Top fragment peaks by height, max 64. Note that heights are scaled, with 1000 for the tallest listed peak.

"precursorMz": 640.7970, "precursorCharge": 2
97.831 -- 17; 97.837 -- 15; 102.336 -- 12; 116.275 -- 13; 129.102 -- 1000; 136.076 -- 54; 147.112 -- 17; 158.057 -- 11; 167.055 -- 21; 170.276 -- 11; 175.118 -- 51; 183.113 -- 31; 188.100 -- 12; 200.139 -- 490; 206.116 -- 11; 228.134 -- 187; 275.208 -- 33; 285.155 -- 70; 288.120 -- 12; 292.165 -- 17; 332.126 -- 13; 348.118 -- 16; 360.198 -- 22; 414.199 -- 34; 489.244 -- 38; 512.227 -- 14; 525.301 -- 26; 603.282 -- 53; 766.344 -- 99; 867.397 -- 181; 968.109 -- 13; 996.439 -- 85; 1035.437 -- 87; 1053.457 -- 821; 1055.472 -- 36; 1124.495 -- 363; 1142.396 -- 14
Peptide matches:
* (cam)-VAGETYNENAR: fair
Fragment matches:
a1 129.102
imm(Y) 136.076
y1 175.118
a2 200.139
b2 228.134
b3 285.155
int GET 288.120
y3 360.198
b4 414.199
y4 489.244
y5 603.282
y6 766.344
y7 867.397
y8 996.439
b9 1035.437
y9 1053.457
y10 1124.495

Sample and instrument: Sample organism: Flavobacterium johnsoniae. The sample: strain: CJ1827 (streptomycin-resistant derivative of ATCC 17061); material: cell lysate; medium: Casitone Yeast Extract (CYE); extract: anti-GFP co-immunoprecipitation after DSSO cross-linking. Protease used: trypsin. Acquisition instrument: Q Exactive Plus. These are deconvoluted peaks, so an ion of higher charge, the precursor included, can appear at its 1+ m/z.